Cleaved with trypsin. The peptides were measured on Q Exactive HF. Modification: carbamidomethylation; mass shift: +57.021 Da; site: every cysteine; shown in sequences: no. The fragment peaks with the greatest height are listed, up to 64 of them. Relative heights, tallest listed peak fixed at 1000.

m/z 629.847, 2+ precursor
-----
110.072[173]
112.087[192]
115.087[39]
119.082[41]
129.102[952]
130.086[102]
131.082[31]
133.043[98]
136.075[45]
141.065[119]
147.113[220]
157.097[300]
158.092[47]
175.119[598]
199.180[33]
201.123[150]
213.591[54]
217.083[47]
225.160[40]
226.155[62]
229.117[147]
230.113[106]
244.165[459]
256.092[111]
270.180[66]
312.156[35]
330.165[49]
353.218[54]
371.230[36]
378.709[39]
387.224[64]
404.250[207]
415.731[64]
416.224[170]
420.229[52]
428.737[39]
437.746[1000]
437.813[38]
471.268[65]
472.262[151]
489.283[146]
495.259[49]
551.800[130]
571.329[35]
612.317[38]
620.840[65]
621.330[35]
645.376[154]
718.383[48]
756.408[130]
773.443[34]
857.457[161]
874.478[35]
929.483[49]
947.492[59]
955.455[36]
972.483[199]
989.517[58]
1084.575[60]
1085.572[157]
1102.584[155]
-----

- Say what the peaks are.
  112.09 imm R-NH3, 129.10 a2, 157.10 b2, 158.09 y1-NH3, 175.12 y1, 201.12 internal-LD-CO, 217.08 internal-DT, 229.12 internal-LD, 230.11 internal-TQ, 270.18 b3, 312.16 internal-LDT-H2O, 330.17 internal-LDT, 378.71 y7-NH3²⁺, 387.22 y7²⁺, 428.74 y8-H2O²⁺, 437.75 y8²⁺, 472.26 y4-NH3, 489.28 y4, 495.26 y9²⁺, 551.80 y10²⁺, 571.33 y5-NH3, 620.84 prec-H2O²⁺, 621.33 prec-NH3²⁺, 645.38 y6, 756.41 y7-NH3, 773.44 y7, 857.46 y8-NH3, 874.48 y8, 972.48 y9-NH3, 989.52 y9, 1084.58 b11, 1085.57 y10-NH3, 1102.58 y10

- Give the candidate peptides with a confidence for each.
  GVLDTQGVSARR - 99%

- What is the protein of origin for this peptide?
  Small ribosomal subunit protein uS12 (rpsL, A0A1I7NCY6, Hyphomicrobium facile), residues 100 to 111.

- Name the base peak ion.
  It is y8²⁺ at m/z 437.746: the last 8 residues (TQGVSARR), charge 2+.